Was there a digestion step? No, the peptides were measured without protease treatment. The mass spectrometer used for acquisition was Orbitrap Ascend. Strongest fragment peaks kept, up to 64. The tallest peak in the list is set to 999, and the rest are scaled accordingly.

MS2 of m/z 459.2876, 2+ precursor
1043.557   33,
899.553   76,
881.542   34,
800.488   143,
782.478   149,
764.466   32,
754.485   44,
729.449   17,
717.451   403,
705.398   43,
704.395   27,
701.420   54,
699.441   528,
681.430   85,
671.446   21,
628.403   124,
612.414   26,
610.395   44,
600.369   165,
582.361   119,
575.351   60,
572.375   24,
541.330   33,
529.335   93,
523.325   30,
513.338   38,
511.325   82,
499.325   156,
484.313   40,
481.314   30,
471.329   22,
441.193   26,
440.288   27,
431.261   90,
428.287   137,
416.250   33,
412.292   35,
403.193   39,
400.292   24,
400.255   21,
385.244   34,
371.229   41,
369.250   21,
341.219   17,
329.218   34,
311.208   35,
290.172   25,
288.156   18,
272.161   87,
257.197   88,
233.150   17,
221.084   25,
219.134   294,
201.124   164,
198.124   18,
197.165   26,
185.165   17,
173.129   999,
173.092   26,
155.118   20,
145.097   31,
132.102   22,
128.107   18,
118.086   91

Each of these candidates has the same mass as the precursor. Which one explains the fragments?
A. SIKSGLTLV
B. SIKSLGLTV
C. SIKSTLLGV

Chosen: B (SIKSLGLTV).

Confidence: 99%
Annotation:
ion	m/z
a2	173.129
b7	699.441
y7	717.451
y2	219.134
b2	201.124
b8-H2O	782.478
b8	800.488
b5	529.335
y1	118.086
internal-GLT	272.161
b7-H2O	681.430
b5-H2O	511.325
y4-H2O	371.229
y5-H2O	484.313
b3-H2O	311.208
b3	329.218
internal-LGLT	385.244
b4	416.250
a7	671.446
b7-H2O^2+	341.219